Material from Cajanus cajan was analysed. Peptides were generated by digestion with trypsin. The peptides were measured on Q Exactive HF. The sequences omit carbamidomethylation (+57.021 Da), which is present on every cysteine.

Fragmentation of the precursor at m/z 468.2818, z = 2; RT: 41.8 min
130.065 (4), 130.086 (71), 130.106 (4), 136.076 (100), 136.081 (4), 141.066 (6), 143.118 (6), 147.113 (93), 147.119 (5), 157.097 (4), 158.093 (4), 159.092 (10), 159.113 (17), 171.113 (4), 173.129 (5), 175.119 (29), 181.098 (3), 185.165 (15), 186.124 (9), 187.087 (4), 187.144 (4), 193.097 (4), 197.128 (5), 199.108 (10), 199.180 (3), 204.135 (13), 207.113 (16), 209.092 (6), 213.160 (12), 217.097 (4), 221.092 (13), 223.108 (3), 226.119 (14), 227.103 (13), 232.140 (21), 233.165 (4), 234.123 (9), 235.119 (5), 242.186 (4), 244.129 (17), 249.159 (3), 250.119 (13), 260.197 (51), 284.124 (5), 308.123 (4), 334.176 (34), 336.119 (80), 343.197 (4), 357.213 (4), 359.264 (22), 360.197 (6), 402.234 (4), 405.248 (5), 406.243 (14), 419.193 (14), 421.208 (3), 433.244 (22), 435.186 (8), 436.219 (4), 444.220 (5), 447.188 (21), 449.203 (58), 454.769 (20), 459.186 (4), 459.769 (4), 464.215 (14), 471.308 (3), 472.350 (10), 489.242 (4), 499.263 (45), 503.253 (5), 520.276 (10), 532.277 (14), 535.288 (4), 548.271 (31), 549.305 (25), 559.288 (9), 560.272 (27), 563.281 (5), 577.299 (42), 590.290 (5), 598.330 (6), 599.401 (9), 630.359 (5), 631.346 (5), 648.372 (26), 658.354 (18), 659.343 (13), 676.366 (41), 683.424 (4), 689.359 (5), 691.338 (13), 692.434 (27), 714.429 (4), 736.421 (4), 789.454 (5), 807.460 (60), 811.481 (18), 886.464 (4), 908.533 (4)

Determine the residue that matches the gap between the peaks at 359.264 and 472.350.
It works out to 113.086, which fits leucine or isoleucine (L/I) (residue mass 113.084).

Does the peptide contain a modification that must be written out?
The answer is no.

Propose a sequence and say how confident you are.
YGKDIVLK
Probability correct: 95%

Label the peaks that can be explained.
{"y1": 147.11, "y2": 260.20, "y3": 359.26, "y4": 472.35, "b2": 221.09, "b4": 464.22, "b5": 577.30, "b6": 676.37, "b7": 789.45, "y1-17": 130.09, "y2-18": 242.19, "b4-17": 447.19, "b5-18": 559.29, "b5-17": 560.27, "b6-18": 658.35, "b6-17": 659.34, "a2": 193.10, "a4": 436.22, "a5": 549.31, "a6": 648.37, "prec-17^2": 459.77, "int(KDI)": 357.21, "imm(Y)": 136.08}

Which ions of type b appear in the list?
b2, b4, b5, b6 and b7.

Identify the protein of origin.
Protein argonaute 2 (KK1_037601, A0A151RF72), residues 265 to 272.

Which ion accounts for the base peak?
mz=136.076; ion=imm(Y); description=the immonium ion of tyrosine